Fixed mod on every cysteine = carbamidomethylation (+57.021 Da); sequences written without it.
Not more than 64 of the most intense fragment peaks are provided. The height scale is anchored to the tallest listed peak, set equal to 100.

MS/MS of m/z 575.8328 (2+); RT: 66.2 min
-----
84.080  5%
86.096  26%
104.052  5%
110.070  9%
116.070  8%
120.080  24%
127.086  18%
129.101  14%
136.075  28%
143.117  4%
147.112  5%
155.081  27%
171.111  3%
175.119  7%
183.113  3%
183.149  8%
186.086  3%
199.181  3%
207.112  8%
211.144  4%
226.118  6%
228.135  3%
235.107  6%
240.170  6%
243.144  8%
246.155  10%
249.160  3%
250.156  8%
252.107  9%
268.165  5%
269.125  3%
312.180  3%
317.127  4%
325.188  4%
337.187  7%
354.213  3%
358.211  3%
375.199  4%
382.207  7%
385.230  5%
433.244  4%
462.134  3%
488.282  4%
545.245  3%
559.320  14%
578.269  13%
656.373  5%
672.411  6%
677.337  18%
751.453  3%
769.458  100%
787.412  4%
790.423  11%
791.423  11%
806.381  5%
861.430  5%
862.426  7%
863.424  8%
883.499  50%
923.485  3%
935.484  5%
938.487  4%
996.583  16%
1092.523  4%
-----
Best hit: GPINPLALEAR, 99%
PTMs: none
Calculated mass: 1149.6506 Da
Explained intensity: 54%
Bonds covered: 8 of 10
Species: Toxoplasma gondii
Precursor neutral mass: 1149.651 Da
Identified fragments:
mz,ion
175.12,y1
246.16,y2
375.20,y3
488.28,y4
559.32,y5
769.46,y7
385.23,y7++
883.50,y8
996.58,y9
155.08,b2
268.17,b3
382.21,b4
751.45,y7-H2O
433.24,y8-H2O++
250.16,b3-H2O
127.09,a2
240.17,a3
354.21,a4
183.15,int(PI-CO)
211.14,int(PI)
228.14,int(IN)
325.19,int(PIN)
86.10,imm L/I

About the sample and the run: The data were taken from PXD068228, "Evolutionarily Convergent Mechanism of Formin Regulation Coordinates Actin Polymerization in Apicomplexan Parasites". organism=Toxoplasma gondii ME49. Sample conditions: strain: ME49; extract: in-gel tryptic digest. Digestion of the proteins employed trypsin. Instrument used: Orbitrap Eclipse.